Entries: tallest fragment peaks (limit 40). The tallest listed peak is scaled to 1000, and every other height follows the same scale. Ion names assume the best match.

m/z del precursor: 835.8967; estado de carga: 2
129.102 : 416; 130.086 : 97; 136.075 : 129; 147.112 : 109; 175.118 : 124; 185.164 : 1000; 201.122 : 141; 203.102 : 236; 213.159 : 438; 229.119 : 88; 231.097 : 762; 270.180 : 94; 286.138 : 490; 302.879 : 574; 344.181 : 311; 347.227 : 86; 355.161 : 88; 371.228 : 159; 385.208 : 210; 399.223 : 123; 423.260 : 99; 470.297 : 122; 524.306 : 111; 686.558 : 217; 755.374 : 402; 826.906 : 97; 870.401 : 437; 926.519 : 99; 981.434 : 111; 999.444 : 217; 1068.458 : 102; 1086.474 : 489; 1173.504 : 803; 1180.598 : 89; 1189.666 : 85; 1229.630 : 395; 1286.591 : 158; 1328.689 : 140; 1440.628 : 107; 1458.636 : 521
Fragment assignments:
129.102	y1-H2O
130.086	y1-NH3
136.075	Y immonium
147.112	y1
185.164	a2
201.122	int(LS)
213.159	b2
229.119	int(DL)
270.180	b3
286.138	int(LGD)
385.208	b4
399.223	int(LGDL)
423.260	y3
524.306	y4
755.374	y6
870.401	y7
981.434	y8-H2O
999.444	y8
1068.458	y9-H2O
1086.474	y9
1173.504	y10
1286.591	y11
1440.628	y13-H2O
1458.636	y13
Interpretation: VLGDLSSEDGC(pam)TYLK - leaning
Measured neutral mass: 1669.779 Da

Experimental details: The material is from Mus musculus. Experimental condition: genotype: wild type; treatment: anti-MCCA antibody pull-down. The digest was prepared with trypsin. The fragmentation method was HCD, and the measurements were made on Q Exactive.